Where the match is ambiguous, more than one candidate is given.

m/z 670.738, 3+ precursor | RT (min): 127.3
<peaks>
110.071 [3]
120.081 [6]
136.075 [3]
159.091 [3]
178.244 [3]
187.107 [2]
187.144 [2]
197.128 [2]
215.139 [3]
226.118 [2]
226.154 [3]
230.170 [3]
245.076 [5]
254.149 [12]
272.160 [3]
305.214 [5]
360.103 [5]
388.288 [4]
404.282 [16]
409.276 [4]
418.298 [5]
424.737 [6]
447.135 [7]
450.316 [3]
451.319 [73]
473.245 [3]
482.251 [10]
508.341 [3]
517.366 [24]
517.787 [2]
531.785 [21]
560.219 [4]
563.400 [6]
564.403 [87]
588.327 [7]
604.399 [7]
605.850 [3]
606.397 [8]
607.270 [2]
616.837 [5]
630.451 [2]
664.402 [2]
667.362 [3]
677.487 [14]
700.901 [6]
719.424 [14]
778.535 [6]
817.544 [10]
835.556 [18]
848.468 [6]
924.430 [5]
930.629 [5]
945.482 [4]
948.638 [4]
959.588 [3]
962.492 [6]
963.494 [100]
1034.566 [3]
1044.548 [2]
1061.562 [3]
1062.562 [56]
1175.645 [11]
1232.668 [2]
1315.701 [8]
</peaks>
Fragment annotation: b6 = 963.49 | y2 = 564.40 | y1 = 451.32 | b7 = 1062.56 | b2 = 517.37 | y5 = 835.56 | b1 = 404.28 | y3 = 677.49 | b4 = 719.42 | int. LGT-18 = 254.15 | b8 = 1175.65 | y5-18 = 817.54 | b10-18 = 1315.70 | int. SDED = 447.14 | b3 = 604.40 | b5 = 848.47 | y4 = 778.54 | int. DE = 245.08 | whole tag = 305.21 | int. DED = 360.10 | y6-18 = 930.63 | y5-18^2 = 409.28 | b6-18 = 945.48 | y6 = 948.64 | int. LGT = 272.16 | a7 = 1034.57 | int. TL = 215.14 | b9 = 1232.67 | b7-18 = 1044.55 | int. TL-18 = 197.13 | int. TL-28 = 187.14
Peptide call: (tmtpro)-VISDEDVLGTLLK(tmtpro)
Assignment confidence: almost certain
Also possible: nothing close
Modifications: a TMTpro tag on the N-terminus and a TMTpro tag on K13 | Chemical formula: C78[13C]14H158N16[15N]4O28 | Backbone bonds with an ion: 12 of 12 | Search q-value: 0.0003 | Protein: SET domain-containing protein 9 (SETD9, Q8NE22) | Position in protein: 46-58 | Observed mass: 2009.192 Da | Order taken from the database: none

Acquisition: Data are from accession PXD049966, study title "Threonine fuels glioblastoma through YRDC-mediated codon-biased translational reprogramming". Taxon: Homo sapiens. Sample details: strain: GSC456; material: glioblastoma stem cells; health: glioblastoma; fraction: 04. Digestion: trypsin. Data were collected with HCD fragmentation on Orbitrap Fusion Lumos.